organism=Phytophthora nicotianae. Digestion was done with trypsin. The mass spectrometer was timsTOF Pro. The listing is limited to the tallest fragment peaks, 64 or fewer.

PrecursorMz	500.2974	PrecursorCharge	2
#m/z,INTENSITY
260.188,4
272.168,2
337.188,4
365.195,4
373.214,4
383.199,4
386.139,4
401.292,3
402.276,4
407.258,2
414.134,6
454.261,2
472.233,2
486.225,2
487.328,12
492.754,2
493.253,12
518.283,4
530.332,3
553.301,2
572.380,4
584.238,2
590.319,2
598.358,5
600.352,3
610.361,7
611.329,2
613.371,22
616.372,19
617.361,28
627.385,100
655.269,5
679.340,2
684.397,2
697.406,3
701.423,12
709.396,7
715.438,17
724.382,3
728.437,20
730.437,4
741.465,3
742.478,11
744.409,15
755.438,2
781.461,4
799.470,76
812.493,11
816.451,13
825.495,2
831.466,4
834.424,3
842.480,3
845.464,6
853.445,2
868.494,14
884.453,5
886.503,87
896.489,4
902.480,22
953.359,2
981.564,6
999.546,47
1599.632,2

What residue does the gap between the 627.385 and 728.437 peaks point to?
Here the gap is 101.052, a match for threonine (T) with its residue mass of 101.048.

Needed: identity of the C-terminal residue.
Arginine, written R.

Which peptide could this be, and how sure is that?
ISATPEILR
Estimated probability: 99%
Competing matches: none

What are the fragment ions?
b4+ = 373.214, y3+ = 401.292, y4+ = 530.332, y5-NH3+ = 610.361, y5+ = 627.385, y6+ = 728.437, y7-H2O+ = 781.461, y7+ = 799.470, y8-H2O+ = 868.494, y8+ = 886.503
Further peaks fit a co-eluting peptide: EGPVEINLK [z=2] - y4+ = 487.328, y5+ = 616.372, y6+ = 715.438, y7+ = 812.493